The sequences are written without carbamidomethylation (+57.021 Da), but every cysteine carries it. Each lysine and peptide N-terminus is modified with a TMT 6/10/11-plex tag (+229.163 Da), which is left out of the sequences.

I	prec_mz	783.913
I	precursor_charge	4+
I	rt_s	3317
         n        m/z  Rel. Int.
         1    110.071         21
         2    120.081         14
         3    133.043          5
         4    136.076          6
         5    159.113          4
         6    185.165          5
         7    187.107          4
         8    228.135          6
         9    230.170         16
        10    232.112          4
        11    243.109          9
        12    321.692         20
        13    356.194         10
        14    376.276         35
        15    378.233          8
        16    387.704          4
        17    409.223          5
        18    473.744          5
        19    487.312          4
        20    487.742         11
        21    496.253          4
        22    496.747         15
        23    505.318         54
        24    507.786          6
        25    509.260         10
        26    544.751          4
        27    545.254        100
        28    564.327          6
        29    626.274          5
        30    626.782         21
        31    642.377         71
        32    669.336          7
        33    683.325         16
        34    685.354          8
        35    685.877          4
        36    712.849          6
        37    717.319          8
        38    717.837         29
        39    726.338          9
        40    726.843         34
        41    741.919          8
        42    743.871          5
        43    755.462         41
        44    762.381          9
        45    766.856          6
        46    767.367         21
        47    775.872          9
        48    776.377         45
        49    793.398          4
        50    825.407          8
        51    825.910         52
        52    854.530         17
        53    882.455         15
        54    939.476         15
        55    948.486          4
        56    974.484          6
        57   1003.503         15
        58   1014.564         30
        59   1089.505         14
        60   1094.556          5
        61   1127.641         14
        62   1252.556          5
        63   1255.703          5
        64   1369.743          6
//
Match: RMPCAEDYLSVVLNQLCVLHEK
Match probability: 99%
Modifications: only the fixed ones
Calculated mass: 3131.6336 Da
Share of listed intensity explained: 83%
Cleavages seen: 17 of 21
Protein match: Albumin (ALB, P02768)
Protein positions: 469-490
Organism: Homo sapiens
Neutral mass: 3131.623 Da
Residues whose order the peaks leave open: R1-C4, A5-E6
Marked peaks: Imm-H (110.071) | Imm-C(cam) (133.043) | Imm-Y (136.076) | int SV-28 (159.113) | int SV (187.107) | int LN (228.135) | cleaved tag (230.170) | int NQ (243.109) | y3(2+) (321.692) | int LNQ (356.194) | y1 (376.276) | y4(2+) (378.233) | b4(2+) (387.704) | y2-18 (487.312) | b6(2+) (487.742) | y2 (505.318) | y6(2+) (507.786) | b7(2+) (545.254) | y7(2+) (564.327) | b8(2+) (626.782) | y3 (642.377) | b9(2+) (683.325) | b10-18(2+) (717.837) | b10(2+) (726.843) | y10(2+) (741.919) | y4 (755.462) | b11-18(2+) (767.367) | b11(2+) (776.377) | b12(2+) (825.910) | y5 (854.530) | b13(2+) (882.455) | b14(2+) (939.476) | b6 (974.484) | b15(2+) (1003.503) | y6 (1014.564) | b7 (1089.505) | y7 (1127.641) | b8 (1252.556) | y8 (1255.703) | y9 (1369.743)

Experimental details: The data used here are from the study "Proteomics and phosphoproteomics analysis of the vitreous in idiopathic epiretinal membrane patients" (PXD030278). The sample under study is from Homo sapiens. Conditions of this sample: material: vitreous humor. For digestion, trypsin was used. Acquisition details: instrument Orbitrap Exploris 480, fragmentation HCD.